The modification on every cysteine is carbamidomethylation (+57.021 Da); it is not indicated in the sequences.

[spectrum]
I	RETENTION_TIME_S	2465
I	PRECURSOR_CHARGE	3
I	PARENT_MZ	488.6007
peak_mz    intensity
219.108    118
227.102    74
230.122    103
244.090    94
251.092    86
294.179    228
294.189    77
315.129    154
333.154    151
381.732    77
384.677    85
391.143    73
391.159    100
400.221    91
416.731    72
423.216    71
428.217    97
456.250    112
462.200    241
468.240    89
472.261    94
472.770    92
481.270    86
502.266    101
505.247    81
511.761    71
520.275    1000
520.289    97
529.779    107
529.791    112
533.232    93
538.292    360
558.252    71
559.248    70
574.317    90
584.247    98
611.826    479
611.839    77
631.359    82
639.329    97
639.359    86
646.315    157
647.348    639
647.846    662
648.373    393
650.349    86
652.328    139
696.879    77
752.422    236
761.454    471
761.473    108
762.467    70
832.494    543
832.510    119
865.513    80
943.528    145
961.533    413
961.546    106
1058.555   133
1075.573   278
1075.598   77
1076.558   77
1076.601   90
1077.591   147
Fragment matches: {"internal-PE": 227.102, "internal-NE": 244.090, "y2+": 294.179, "internal-NEA": 315.129, "internal-AFN": 333.154, "internal-FNE": 391.159, "y3+": 423.216, "internal-NEAL": 428.217, "internal-AFNE": 462.200, "y8-H2O++": 472.261, "b9++": 472.770, "y8++": 481.270, "y4-H2O+": 502.266, "y4+": 520.275, "y9-NH3++": 529.779, "y9++": 538.292, "y10++": 611.826, "y11++": 647.348, "y11++ iso1": 647.846, "y5+": 648.373, "b12-H2O++": 650.349, "y12++": 696.879, "y6+": 761.454, "y7+": 832.494, "y8-H2O+": 943.528, "y8+": 961.533, "y9-NH3+": 1058.555, "y9+": 1075.573}
Peptide call: AVAFNEALKPEFK, probability 99%
Theoretical neutral mass: 1462.7820 Da
Error: -1.2 ppm
Species: Candidatus Lokiarchaeum
Order not shown by the fragments: F12-K13

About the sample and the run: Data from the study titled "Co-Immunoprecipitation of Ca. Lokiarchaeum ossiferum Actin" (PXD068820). The biological material was derived from Candidatus Lokiarchaeum ossiferum. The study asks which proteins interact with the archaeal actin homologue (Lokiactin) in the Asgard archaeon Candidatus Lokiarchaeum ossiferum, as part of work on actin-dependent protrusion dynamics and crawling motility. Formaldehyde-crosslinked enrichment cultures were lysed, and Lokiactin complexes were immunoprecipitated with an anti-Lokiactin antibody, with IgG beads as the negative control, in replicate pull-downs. Experimental condition: material: formaldehyde-crosslinked cell lysate; treatment: IgG beads (control); extract: immunoprecipitation, on-bead digest. The peptides come from proteins digested with trypsin. The instrument in this experiment was timsTOF HT.